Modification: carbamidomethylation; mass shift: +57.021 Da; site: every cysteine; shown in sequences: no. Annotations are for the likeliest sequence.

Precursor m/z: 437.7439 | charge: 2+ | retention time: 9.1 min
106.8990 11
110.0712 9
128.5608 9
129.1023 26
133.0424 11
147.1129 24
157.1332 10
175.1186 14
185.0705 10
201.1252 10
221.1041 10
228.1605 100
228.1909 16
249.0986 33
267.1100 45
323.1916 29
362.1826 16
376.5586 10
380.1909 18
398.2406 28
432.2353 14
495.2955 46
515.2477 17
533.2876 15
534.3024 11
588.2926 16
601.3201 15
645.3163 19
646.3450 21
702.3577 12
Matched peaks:
110.07,imm H
129.10,y(1)-H2O
147.11,y(1)
249.10,b(2)-H2O
267.11,b(2)
362.18,b(3)-H2O
380.19,b(3)
398.24,y(4)
495.30,y(5)
What it could be:
1. EHLPPPGK (0.98)
PTMs: none
Molecular formula: C40H63N11O11
Mass error: +2.7 ppm
Protein match: NADH-cytochrome b5 reductase (CYB5R2, F7DV24)
Protein positions: 271-278
Residues whose order the peaks leave open: E1-H2, P5-G7

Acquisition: In terms of species, the sample is from Equus caballus. Sample conditions: material: spermatozoa (semen pellet). Proteolytic enzyme: trypsin. Mass spectrometer: Q Exactive HF. Fragmentation method: HCD.